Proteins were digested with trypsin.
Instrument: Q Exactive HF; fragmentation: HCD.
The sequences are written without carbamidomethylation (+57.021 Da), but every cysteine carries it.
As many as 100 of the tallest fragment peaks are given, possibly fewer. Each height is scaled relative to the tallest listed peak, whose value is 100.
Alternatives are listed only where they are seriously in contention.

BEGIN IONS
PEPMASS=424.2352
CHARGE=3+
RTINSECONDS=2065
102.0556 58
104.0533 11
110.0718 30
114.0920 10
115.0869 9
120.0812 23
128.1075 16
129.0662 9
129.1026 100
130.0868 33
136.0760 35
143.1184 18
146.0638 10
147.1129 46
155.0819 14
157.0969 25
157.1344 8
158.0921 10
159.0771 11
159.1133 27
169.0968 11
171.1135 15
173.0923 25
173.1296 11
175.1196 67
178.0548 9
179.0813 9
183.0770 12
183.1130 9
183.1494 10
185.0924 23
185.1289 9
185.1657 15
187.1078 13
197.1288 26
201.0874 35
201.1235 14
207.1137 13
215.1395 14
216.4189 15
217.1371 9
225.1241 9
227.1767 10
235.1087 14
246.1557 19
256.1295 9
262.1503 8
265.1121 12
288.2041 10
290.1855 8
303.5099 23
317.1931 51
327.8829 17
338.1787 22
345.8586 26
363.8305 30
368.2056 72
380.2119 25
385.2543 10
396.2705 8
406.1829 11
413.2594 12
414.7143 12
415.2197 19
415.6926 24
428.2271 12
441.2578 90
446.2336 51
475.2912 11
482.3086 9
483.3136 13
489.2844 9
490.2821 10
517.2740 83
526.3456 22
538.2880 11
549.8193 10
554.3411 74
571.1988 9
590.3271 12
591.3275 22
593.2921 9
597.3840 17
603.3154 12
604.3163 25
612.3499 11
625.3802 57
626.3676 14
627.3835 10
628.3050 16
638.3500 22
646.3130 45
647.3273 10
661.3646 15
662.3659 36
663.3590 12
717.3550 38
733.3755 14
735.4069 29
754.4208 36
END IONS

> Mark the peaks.
b(4) = 441.2578 | y(5) = 517.2740 | b(5) = 554.3411 | y(1) = 175.1196 | immonium E = 102.0556 | b(6) = 625.3802 | y(3) = 317.1931 | y(4) = 446.2336 | y(6) = 646.3130 | y(7) = 717.3550 | b(7) = 754.4208 | a(5) = 526.3456 | y(2) = 246.1557 | a(6) = 597.3840 | y(6)-H2O = 628.3050 | y(4)-H2O = 428.2271 | a(4) = 413.2594 | y(1)-NH3 = 158.0921

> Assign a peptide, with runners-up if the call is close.
  RLNGLAEAEAAR - secure

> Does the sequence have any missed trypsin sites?
1, located after R1.

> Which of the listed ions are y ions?
y1, y2, y3, y4, y5, y6 and y7.

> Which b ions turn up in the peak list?
b4, b5, b6 and b7.